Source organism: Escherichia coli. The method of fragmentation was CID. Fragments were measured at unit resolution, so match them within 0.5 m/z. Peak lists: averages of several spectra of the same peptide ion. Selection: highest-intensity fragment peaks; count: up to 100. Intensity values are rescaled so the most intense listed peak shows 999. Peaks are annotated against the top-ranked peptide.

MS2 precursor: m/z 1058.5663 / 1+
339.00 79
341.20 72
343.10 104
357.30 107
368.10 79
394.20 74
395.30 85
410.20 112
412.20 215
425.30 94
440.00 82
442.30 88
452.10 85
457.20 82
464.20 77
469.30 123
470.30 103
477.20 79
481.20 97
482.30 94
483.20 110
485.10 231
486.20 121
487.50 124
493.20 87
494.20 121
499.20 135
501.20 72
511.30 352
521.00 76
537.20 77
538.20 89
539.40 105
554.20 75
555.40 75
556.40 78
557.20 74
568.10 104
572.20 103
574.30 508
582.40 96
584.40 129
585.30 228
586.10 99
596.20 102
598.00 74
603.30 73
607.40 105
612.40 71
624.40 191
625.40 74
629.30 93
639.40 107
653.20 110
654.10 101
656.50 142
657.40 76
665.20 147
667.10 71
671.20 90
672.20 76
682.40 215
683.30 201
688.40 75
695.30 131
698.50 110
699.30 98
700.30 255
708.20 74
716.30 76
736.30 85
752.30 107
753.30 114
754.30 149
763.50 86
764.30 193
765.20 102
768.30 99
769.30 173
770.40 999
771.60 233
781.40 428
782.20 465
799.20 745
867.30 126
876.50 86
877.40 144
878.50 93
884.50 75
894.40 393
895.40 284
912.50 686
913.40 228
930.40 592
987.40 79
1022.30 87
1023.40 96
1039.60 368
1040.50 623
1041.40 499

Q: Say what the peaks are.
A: y5+ (574.30); y7+ +PV (770.40); y8+ +C[+57.0215] (930.40); b5+ (485.10); b6+ +S (572.20); b7+ +Q (700.30); b8+ +V (799.20); y4-H2O+ (469.30); b6-H2O+ (554.20); b8-H2O+ (781.40); b9-H2O+ (894.40); a5+ (457.20); b9+ or y8-H2O+ (912.50); parent-H2O+ (1040.50); y7+ iso1 (771.60); b9-H2O+ iso1 (895.40)

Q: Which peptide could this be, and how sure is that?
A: AGC[+57.0215]PVSQVLK
Chance of being right: 0.99
Runners-up: -